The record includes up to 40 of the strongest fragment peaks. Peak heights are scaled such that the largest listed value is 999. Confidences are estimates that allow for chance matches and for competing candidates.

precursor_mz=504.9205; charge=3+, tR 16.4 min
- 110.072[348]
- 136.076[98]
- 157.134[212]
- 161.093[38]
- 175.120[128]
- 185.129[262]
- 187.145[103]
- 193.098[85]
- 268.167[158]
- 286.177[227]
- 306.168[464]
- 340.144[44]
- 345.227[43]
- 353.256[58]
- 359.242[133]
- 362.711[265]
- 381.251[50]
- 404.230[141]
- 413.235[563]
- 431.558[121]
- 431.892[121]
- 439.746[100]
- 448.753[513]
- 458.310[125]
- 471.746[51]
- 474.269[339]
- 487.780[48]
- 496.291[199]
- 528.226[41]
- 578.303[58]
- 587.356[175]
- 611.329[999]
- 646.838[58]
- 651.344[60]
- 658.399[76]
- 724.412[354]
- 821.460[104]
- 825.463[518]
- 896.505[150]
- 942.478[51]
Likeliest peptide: GYHNVSMHEIAVR (99%)
Molecular formula: C65H101N21O19S; Theoretical neutral mass: 1511.7303 Da; Mass error: +6.2 ppm; Explained intensity: 28%; Cleavages seen: 8 of 12; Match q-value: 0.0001; Order not shown by the fragments: G1-Y2, N4-V5, S6-M7, A11-V12
Fragment matches: 724.412 (y6), 110.072 (immonium H), 362.711 (y6(2+)), 587.356 (y5), 175.120 (y1), 458.310 (y4), 431.892 (y11(3+) isotope), 431.558 (y11(3+)), 136.076 (immonium Y), 193.098 (a2), 646.838 (y11(2+)), 578.303 (y10(2+)), 942.478 (y8), 471.746 (y8(2+)), 340.144 (b3-H2O), 345.227 (y3), 528.226 (b9(2+))
Probably co-isolated: LATIHDIAR (2+, m/z 505.30): 185.129 (b2), 286.177 (b3), 359.242 (y3), 474.269 (y4), 611.329 (y5), 825.463 (y7), 896.505 (y8)

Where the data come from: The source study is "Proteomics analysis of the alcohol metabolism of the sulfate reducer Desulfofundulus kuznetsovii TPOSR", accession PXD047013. In terms of species, the sample is from Desulfofundulus sp. TPOSR. Conditions of this sample: strain: TPOSR (DSM 110707); genome: GCF_011393055.1; material: cells; treatment: lactate (20 mM) as electron donor; time: mid-exponential phase. Proteolysis was carried out with trypsin. The fragmentation method was HCD, and the measurements were made on Orbitrap Exploris 480.